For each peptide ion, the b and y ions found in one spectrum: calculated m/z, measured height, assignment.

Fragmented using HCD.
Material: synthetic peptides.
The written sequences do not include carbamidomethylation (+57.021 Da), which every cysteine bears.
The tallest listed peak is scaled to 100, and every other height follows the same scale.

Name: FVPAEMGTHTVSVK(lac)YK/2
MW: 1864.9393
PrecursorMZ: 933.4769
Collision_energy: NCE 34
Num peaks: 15
147.113 60 y1+
247.144 28 b2+
310.176 100 y2+
510.292 54 y3+
609.361 15 y4+
696.393 49 y5+
795.461 28 y6+
810.409 97 y14++
896.509 44 y7+
1033.568 39 y8+
1134.615 23 y9+
1191.637 46 y10+
1322.677 33 y11+
1451.720 12 y12+
1619.810 24 y14+

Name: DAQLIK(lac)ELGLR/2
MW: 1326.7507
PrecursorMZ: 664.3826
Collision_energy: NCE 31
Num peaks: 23
175.119 22 y1+
187.071 43 b2+
288.203 11 y2+
294.179 1 y5++
315.130 88 b3+
345.224 38 y3+
371.211 1 b6++
394.237 5 y6++
428.214 41 b4+
450.779 5 y7++
458.309 22 y4+
507.321 2 y8++
541.298 5 b5+
587.351 33 y5+
741.414 3 b6+
787.467 100 y6+
870.457 4 b7+
900.551 87 y7+
983.541 1 b8+
1013.635 50 y8+
1040.562 1 b9+
1141.694 5 y9+
1153.646 1 b10+

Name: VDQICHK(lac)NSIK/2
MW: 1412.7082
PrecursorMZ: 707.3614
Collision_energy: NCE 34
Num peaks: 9
147.113 54 y1+
215.103 24 b2+
260.197 16 y2+
343.161 100 b3+
347.229 18 y3+
456.245 13 b4+
461.272 30 y4+
661.388 50 y5+
798.447 54 y6+

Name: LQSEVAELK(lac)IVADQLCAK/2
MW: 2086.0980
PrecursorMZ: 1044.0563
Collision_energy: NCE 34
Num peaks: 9
147.113 14 y1+
218.150 17 y2+
242.150 100 b2+
329.182 30 b3+
458.225 25 b4+
557.293 13 b5+
628.330 9 b6+
757.373 14 b7+
1070.573 8 b9+

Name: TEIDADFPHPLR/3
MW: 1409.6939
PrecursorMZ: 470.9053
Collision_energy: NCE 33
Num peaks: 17
175.119 29 y1+
231.098 50 b2+
261.661 18 y4++
288.203 7 y2+
310.187 26 y5++
383.722 9 y6++
385.256 68 y3+
441.235 3 y7++
476.754 5 y8++
522.315 29 y4+
534.267 9 y9++
562.256 3 b10++
619.367 100 y5+
766.436 40 y6+
881.463 14 y7+
952.500 17 y8+
1067.527 25 y9+

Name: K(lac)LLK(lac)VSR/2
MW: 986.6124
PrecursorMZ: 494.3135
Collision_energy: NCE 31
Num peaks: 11
175.119 25 y1+
262.151 21 y2+
314.207 25 b2+
337.713 3 y5++
361.219 23 y3+
427.292 15 b3+
561.336 61 y4+
627.408 5 b4+
674.420 100 y5+
787.504 30 y6+
813.508 2 b6+